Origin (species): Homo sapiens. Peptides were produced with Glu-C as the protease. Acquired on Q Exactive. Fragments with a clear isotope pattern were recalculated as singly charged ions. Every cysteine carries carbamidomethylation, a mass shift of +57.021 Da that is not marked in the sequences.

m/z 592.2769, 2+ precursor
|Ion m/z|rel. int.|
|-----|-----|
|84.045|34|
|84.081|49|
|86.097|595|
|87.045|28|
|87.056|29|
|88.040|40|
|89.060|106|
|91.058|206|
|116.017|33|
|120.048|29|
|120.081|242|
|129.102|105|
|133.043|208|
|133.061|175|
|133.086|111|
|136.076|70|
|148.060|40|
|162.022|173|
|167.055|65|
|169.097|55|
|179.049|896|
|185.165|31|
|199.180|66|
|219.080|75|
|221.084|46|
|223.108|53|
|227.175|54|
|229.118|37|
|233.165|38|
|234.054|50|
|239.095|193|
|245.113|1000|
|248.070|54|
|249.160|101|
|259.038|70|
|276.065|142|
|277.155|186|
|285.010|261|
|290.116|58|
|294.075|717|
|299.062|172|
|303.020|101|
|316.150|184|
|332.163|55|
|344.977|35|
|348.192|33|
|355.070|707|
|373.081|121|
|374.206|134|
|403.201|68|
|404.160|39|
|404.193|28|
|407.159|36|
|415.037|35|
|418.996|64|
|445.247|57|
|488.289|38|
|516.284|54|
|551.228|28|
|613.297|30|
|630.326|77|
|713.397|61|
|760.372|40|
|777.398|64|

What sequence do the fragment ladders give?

Converting the precursor at m/z 592.2769 (2+) to neutral mass gives 1182.539 Da.

Beginning at water plus a proton (19.018), read the y ions from the C-terminus:
y1 179.049: +160.031 = C(+57.02)
y2 294.075: +115.026 = D
y3 407.159: +113.084 = L/I
From the final y ion to the full peptide (MH+): 776.39 = a gap, not read here

b series from the N-terminal end, starting value H+ (1.007):
b2 227.175: +226.168 = possibly L/I + L/I
b4 445.247: +218.072 = possibly A + M(+15.99), or M + S (order not shown)
b5 516.284: +71.037 = A
b6 630.326: +114.042 = N
b7 777.398: +147.072 = F
Remainder from the last b ion to MH+ minus water: 388.14 = a gap, not read here

That gives <226.168><218.072>ANFLDC; these steps do not settle the rest. Any L could be I.

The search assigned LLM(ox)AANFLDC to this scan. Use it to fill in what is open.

- LL: calculated 226.168, observed 226.168
- M(ox)A: calculated 218.073, observed 218.072
Peptide mass: 1182.541 Da (calculated).

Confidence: very high
Peak identities: y1 = 179.049; y2 = 294.075; y3 = 407.159; b2 = 227.175; b4 = 445.247; b5 = 516.284; b6 = 630.326; b7 = 777.398; y2-H2O = 276.065; b6-NH3 = 613.297; b7-CH4SO = 713.397; b7-NH3 = 760.372; a2 = 199.180; a5 = 488.289; int. M(ox)AA = 290.116; int. LM(ox)A = 332.163; int. LM(ox)AA = 403.201; int. M(ox)AAN = 404.160; int. AANF = 404.193; L/I immonium = 86.097; N immonium = 87.056; D immonium = 88.040; F immonium = 120.081; C(cam) immonium = 133.043